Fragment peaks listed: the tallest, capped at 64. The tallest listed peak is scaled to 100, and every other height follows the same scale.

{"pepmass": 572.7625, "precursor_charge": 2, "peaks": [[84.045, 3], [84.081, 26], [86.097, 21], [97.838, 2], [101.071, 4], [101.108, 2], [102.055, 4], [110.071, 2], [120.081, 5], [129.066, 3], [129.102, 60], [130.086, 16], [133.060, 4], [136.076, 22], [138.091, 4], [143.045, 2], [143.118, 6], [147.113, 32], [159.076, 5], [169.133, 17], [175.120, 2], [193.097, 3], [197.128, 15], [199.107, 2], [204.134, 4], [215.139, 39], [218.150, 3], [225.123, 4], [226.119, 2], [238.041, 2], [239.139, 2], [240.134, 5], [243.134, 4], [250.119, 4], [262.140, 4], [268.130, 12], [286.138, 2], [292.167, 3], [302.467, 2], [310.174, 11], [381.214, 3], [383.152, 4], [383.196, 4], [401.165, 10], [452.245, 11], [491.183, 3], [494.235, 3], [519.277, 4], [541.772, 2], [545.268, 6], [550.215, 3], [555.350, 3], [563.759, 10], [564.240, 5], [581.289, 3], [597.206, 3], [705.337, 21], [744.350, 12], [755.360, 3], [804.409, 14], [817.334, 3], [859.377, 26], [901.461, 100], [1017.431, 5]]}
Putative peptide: [Formyl]-EKDYEAAYK
Reliability: fair
Could also be: EK[Formyl]DYEAAYK (speculative)
Source protein: Uncharacterized protein (SAMN05444388_103401, A0A1M5LAX0)
Organism: Flavobacterium johnsoniae
Neutral mass: 1143.510 Da
Peak annotations (top candidate):
mz,ion
84.05,imm E-H2O
84.08,imm K-NH3
101.11,imm K
102.06,imm E
129.10,y1-H2O
130.09,y1-NH3
136.08,imm Y
147.11,y1
268.13,b2-H2O
286.14,b2
310.17,y2
381.21,y3
383.15,b3-H2O
401.17,b3
452.25,y4
494.24,y8^2
563.76,precursor-H2O^2
564.24,b4
581.29,y5
744.35,y6
817.33,b7-H2O
859.38,y7

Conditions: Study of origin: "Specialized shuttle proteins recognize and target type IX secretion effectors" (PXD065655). Biological source: Flavobacterium johnsoniae. Conditions of this sample: strain: CJ1827 (streptomycin-resistant derivative of ATCC 17061); material: cell lysate; medium: Casitone Yeast Extract (CYE); extract: anti-GFP co-immunoprecipitation after DSSO cross-linking. Proteins were cut into peptides with trypsin. Instrument for these spectra: Q Exactive Plus. Fragments with a clear isotope pattern were recalculated as singly charged ions.